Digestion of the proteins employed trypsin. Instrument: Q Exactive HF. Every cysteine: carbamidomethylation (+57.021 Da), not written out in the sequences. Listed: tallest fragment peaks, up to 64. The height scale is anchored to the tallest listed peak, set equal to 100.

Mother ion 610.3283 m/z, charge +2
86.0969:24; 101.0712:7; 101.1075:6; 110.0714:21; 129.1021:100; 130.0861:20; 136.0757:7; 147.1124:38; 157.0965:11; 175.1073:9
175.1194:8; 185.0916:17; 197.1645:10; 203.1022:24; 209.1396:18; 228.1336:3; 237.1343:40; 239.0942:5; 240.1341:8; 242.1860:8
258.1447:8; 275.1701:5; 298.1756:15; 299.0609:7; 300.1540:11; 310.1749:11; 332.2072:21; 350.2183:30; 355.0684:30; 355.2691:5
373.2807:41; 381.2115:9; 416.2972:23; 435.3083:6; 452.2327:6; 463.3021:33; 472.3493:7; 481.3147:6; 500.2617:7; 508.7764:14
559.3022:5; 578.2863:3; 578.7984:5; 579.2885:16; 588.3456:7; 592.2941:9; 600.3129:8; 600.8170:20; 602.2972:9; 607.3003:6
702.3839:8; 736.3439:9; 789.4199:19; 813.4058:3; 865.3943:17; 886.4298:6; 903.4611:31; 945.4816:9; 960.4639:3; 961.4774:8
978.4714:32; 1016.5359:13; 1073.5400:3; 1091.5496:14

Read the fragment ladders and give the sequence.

The uncharged mass of the precursor at m/z 610.3283 (2+) is 1218.642 Da.

y series, read from the C-terminus, starting from water plus a proton (19.018):
y1 147.1124: +128.0946 = K
y2 275.1701: +128.0577 = Q
y? 607.3003: +332.1302 = an open gap
y? 736.3439: +129.0436 = E
y? 865.3943: +129.0504 = E
y? 978.4714: +113.0771 = L/I
y? 1091.5496: +113.0782 = L/I
Last y ion to whole peptide (MH+): 128.10 = K

From the N-terminus, the b series, with one proton (1.007) as its origin:
b2 242.1860: +241.1787 = maybe K + L/I; order not shown
b3 355.2691: +113.0831 = L/I
b? 945.4816: +590.2125 = an open gap
b? 1073.5400: +128.0584 = Q
The whole peptide (MH+ - H2O) lies 128.10 above the last b ion, matching K

Result: KLLEE[332.1302 Da]QK, incomplete where a mass is shown. Mass does not tell L from I, so L stands for either.

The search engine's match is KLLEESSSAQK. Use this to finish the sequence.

SSSA accounts for the 332.1302 gap (calc. 332.133).
The peptide's calculated mass is 1218.646 Da.

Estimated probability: 0.98
Labelled peaks: 147.11 y1 | 275.17 y2 | 607.30 y6 | 736.34 y7 | 865.39 y8 | 978.47 y9 | 1091.55 y10 | 242.19 b2 | 355.27 b3 | 945.48 b9 | 1073.54 b10 | 129.10 y1-18 | 130.09 y1-17 | 258.14 y2-17 | 960.46 y9-18 | 298.18 b5-18^2 | 101.11 a1 | 86.10 imm. L/I | 101.07 imm. Q